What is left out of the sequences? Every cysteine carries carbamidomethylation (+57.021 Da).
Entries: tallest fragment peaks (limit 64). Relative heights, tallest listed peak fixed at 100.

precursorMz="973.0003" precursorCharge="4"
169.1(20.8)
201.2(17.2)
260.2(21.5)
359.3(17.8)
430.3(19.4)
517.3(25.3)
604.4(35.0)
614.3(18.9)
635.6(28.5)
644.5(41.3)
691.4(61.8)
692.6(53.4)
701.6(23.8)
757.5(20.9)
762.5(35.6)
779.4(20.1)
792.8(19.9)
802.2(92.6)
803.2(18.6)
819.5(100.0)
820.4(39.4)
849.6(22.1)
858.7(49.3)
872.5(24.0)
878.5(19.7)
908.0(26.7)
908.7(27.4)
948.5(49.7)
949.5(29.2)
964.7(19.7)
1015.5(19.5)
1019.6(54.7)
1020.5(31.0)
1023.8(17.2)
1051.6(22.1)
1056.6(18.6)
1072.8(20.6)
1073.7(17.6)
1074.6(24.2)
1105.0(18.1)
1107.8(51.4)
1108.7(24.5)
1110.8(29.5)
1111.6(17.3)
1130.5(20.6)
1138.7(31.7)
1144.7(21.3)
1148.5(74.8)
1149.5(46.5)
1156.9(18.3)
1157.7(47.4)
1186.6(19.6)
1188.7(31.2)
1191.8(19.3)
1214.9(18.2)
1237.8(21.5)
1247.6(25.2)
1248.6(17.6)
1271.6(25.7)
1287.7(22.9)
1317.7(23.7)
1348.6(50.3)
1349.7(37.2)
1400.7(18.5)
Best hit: FAISQSGASHSLTISDLVLEDAGQITVEAEGASSSAALR
Match probability: 90%
PTMs: none | Formula: C165H270N46O62 | Calculated monoisotopic mass: 3887.9389 Da | Precursor error: +8.5 ppm | Bond coverage: 20 of 38 | Residues whose order the peaks leave open: F1-S4, Q5-L12, S15-D16, V18-L19, E20-Q24, A37-R39
Peak labels: 359.3 -> y3+ +ALR | 430.3 -> y4+ +A | 517.3 -> y5+ +S | 604.4 -> y6+ +S | 691.4 -> y7+ +S | 762.5 -> y8+ +A | 819.5 -> y9+ +G | 948.5 -> y10+ +E | 1019.6 -> y11+ +A | 1148.5 -> y12+ +E | 1247.6 -> y13+ +V | 1348.6 -> y14+ +T | 1157.7 -> y35+++ | 1186.6 -> b12+ | 1287.7 -> b13+ +T | 644.5 -> b13++ | 1400.7 -> b14+ +I | 802.2 -> b16++ +SD | 858.7 -> b17++ +L | 964.7 -> b19++ +VL | 1214.9 -> b24++ | 1271.6 -> b25++ +I | 1130.5 -> y12-H2O+ | 1056.6 -> b11-NH3+ | 849.6 -> b9+ or b17-H2O++ | 908.0 -> b18++ or y19-H2O++ | 820.4 -> y9+ isotope | 949.5 -> y10+ isotope | 1020.5 -> y11+ isotope | 1149.5 -> y12+ isotope | 1248.6 -> y13+ isotope | 1349.7 -> y14+ isotope

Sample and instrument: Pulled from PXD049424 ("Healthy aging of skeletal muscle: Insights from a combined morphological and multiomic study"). The material is from Homo sapiens. The sample: material: skeletal muscle biopsy; clinical group: healthy (no neuromuscular disorder); extract: whole tissue protein lysate, tryptic digest. Peptides were produced with trypsin as the protease. Instrument: Orbitrap Fusion Lumos, HCD. Fragment m/z values are accurate only to about 0.5.